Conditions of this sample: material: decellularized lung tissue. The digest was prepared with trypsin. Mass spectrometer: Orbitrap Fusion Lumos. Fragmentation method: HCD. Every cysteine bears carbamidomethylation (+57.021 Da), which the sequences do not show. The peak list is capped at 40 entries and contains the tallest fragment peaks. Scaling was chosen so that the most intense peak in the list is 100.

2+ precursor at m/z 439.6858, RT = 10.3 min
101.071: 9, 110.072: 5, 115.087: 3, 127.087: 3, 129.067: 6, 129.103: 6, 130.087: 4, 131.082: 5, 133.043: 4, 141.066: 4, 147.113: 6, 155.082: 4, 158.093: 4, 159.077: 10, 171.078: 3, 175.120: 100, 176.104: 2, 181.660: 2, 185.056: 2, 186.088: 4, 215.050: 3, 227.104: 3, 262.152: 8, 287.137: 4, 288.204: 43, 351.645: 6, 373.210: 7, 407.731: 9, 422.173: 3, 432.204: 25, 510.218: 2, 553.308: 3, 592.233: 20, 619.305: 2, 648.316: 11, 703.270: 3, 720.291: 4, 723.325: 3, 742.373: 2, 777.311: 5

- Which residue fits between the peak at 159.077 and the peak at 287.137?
  The separation is 128.060, consistent with glutamine (Q) at residue mass 128.059.

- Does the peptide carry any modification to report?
  Negative.

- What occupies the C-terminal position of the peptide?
  The residue is arginine (R).

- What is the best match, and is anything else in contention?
  TGQCPCR (0.98)

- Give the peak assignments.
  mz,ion
175.120,y1
432.204,y3
592.233,y4
720.291,y5
777.311,y6
159.077,b2
287.137,b3
158.093,y1-NH3
703.270,y5-NH3
141.066,b2-H2O
131.082,a2
186.088,internal GQ
101.071,imm. Q
133.043,imm. C(cam)